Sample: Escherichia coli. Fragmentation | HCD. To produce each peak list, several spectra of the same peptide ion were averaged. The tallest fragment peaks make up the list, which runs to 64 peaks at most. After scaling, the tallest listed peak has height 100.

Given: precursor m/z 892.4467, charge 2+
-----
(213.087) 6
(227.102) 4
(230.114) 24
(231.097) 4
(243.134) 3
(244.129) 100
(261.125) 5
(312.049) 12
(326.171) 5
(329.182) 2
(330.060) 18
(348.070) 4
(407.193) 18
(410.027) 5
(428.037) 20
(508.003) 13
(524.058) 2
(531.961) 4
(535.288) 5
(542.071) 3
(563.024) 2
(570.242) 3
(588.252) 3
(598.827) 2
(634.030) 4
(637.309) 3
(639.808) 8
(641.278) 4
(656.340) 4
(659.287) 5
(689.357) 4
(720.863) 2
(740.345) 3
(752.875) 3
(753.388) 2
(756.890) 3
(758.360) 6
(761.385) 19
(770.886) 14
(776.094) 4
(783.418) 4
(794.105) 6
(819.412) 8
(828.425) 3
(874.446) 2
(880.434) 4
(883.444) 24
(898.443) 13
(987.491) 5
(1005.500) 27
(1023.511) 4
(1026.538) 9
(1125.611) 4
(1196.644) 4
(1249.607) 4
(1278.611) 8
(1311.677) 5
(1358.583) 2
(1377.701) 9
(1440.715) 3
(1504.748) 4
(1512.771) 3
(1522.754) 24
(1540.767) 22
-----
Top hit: ETLEDAVKHPEKYPQ
ID confidence: almost certain, 99%
Formula: C79H122N20O27
Monoisotopic mass: 1782.8788 Da
Bonds covered: 12 of 14
Protein match: Autonomous glycyl radical cofactor (grcA, P68066)
Position in protein: 81-95
Annotated peaks: 213.087 b2-H2O, 227.102 y2-NH3, 231.097 b2, 243.134 int(LE), 244.129 y2, 261.125 int(YP), 326.171 b3-H2O, 407.193 y3, 535.288 y4, 570.242 b5-H2O, 588.252 b5, 598.827 y10^2, 641.278 b6-H2O, 656.340 y11^2, 659.287 b6, 689.357 b12^2, 720.863 y12^2, 740.345 b7-H2O, 758.360 b7, 761.385 y6, 770.886 b13^2, 819.412 b14^2, 880.434 y7-H2O, 883.444 parent-H2O^2, 898.443 y7, 1005.500 b9-H2O, 1023.511 b9, 1026.538 y8, 1125.611 y9, 1196.644 y10, 1249.607 b11, 1311.677 y11, 1377.701 b12, 1440.715 y12, 1512.771 a13, 1522.754 b13-H2O, 1540.767 b13